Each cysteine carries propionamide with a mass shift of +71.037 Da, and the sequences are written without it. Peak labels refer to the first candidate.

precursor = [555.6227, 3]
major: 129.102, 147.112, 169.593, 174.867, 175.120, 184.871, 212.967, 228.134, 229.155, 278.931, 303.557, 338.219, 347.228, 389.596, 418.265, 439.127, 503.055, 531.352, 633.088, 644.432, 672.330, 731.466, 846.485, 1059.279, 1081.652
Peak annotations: {"y1-H2O": 129.102, "y1": 147.112, "internal-NL": 228.134, "b3-H2O": 338.219, "y3": 347.228, "y4": 418.265, "y5": 531.352, "y6": 644.432, "b6": 672.330, "y7": 731.466, "y8": 846.485}
Likeliest peptide: KNLNSDM(+15.99)DSILASLK (very strong, 99%)
Modified residues: oxidation on M7; Formula: C69H121N19O26S; Bond coverage: 8 of 14; Peptide ends: one end was not made by the enzyme; Order not fixed by the main ion series: K1-D6, S13-L14

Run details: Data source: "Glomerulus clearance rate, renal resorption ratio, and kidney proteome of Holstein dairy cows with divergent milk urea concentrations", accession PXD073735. Taxonomy: Bos taurus. Recorded for this sample: strain: German Holstein; material: kidney cortex and medulla; medium: total mixed ration, 15% crude protein. The proteins were cleaved with trypsin. The instrument in this experiment was Q Exactive HF.